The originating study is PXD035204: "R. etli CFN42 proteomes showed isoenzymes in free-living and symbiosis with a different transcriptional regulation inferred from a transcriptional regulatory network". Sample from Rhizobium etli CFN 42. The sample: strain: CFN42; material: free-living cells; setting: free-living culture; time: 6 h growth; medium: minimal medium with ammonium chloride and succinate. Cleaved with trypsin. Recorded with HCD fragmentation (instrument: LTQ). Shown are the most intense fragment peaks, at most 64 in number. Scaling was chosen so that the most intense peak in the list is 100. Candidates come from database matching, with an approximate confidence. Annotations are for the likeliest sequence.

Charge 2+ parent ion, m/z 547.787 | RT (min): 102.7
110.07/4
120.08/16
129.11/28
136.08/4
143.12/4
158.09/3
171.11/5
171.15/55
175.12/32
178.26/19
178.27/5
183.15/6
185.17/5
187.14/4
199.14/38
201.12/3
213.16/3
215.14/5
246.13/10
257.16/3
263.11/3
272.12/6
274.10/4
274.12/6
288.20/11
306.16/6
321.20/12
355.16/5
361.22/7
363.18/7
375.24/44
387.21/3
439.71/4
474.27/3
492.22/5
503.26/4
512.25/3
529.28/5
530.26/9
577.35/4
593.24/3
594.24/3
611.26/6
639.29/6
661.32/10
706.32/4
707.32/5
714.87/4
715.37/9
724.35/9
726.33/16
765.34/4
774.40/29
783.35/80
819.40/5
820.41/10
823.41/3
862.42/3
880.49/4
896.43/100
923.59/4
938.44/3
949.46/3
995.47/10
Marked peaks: [(175.12, "y1 +R"), (306.16, "y2 +M"), (363.18, "y3 +G"), (492.22, "y4 +E"), (639.29, "y5 +F"), (726.33, "y6 +S"), (783.35, "y7 +G"), (896.43, "y8 +I"), (199.14, "b2 +VV"), (158.09, "y1-NH3"), (765.34, "y7-H2O"), (439.71, "y8-H2O++"), (171.15, "a2"), (143.12, "internal IG-CO"), (171.11, "internal IG"), (185.17, "internal VI-CO"), (213.16, "internal VI"), (120.08, "F immonium")]
Best match: VVIGSFEGMR
Assignment confidence: very high
Modifications: none
Chemical formula: C48H79N13O14S
Backbone bonds with an ion: 8 of 9
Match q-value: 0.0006
Protein: Hypothetical conserved protein (RHE_CH00914, Q2KBR1)
Position in protein: 172-181
Measured neutral mass: 1093.559 Da
Residues whose order the peaks leave open: none